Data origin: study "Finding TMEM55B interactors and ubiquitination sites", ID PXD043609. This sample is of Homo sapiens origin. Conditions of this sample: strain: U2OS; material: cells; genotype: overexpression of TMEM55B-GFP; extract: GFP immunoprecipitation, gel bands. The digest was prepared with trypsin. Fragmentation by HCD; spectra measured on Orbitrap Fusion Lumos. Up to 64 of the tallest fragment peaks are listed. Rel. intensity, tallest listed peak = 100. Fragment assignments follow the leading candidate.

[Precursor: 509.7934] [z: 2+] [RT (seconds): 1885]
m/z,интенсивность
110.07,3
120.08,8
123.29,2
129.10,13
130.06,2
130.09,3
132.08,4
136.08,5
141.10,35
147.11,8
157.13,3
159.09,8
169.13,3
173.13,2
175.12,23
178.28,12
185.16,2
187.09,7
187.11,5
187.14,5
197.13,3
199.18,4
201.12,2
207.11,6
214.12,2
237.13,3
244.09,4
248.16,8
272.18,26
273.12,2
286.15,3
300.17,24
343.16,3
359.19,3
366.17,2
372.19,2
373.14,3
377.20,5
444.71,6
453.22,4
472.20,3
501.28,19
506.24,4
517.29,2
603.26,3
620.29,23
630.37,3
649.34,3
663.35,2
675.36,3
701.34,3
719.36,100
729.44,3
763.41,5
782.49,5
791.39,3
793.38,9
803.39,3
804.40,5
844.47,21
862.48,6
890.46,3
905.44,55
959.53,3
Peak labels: 175.12: y(1); 763.41: y(6); 862.48: y(7); 517.29: b(4); 630.37: b(5); 729.44: b(6); 844.47: b(7); 273.12: y(2)-17; 372.19: y(3)-17; 501.28: p-17^2+; 120.08: imm(F)
Match: RVFNIVDR, probability 0.99
Mods: none | Monoisotopic mass: 1017.5720 Da | Intensity explained: 17% | Bonds covered: 6 of 7 | Species: Homo sapiens | Order taken from the database: F3-N4